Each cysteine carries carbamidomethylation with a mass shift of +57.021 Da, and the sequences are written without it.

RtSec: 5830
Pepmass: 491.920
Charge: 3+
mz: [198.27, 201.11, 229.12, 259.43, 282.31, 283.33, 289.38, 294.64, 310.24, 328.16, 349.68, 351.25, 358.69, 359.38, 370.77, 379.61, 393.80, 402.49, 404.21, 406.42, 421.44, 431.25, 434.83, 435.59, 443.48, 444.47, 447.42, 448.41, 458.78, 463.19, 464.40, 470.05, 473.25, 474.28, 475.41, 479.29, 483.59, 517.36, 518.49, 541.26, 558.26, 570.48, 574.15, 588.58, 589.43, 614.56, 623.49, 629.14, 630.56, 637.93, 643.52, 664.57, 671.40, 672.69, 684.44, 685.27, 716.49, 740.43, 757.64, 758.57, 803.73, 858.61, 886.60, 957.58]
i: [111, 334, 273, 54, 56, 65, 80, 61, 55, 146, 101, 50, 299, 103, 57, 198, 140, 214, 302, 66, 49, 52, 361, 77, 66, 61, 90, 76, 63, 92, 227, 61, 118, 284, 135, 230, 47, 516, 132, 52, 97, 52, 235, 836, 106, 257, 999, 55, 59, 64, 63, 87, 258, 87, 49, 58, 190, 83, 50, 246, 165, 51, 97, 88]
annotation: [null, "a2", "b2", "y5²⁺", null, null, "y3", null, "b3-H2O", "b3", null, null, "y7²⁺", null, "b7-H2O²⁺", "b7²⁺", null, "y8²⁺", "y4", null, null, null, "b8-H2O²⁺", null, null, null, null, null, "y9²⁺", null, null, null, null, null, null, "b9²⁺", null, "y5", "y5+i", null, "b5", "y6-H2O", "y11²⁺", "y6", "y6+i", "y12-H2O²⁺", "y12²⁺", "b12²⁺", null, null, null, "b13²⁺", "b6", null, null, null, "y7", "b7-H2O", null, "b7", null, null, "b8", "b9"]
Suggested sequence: DLVDDLSQALDAAK
P(correct): 99%
Modified residues: none; Source protein: Cys/Met metabolism PLP-dependent enzyme (MXAN_2035, Q1DAQ9); Residues: 368-381; Stretches of unproven order: D1-L2

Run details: The biological source of the sample is Myxococcus xanthus DK 1622. Experimental condition: strain: DK1622; material: colony cells from interaction zone; medium: CTT agar (1.5%); pairing: wild type with wild type (non-boundary); genotype: wild type. The sample was digested using trypsin. Note that the data were acquired on LTQ Orbitrap Velos with CID fragmentation. MS2 resolution: low (0.5 m/z tolerance).